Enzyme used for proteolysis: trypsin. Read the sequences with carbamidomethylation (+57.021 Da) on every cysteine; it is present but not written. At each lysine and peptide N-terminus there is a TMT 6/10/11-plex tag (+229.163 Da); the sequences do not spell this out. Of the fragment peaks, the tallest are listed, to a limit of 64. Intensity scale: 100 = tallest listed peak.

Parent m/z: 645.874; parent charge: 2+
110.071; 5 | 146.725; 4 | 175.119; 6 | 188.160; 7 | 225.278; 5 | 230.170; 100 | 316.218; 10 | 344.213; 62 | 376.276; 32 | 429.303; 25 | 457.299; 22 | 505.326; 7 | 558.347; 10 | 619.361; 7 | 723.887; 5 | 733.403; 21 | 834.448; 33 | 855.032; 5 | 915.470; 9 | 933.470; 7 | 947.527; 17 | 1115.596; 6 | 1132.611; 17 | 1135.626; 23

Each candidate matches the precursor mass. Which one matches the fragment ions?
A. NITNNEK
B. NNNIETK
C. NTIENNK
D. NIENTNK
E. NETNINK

A, NITNNEK. In terms of matched b and y ions, the counts are 10 for A, 4 for B, 6 for C, 6 for D and 4 for E.

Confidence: secure
Ions assigned:
230.17 tag ion
344.21 b1
834.45 y5
376.28 y1
429.30 a2
457.30 b2
733.40 y4
947.53 y6
316.22 a1
558.35 b3
915.47 b6
505.33 y2
619.36 y3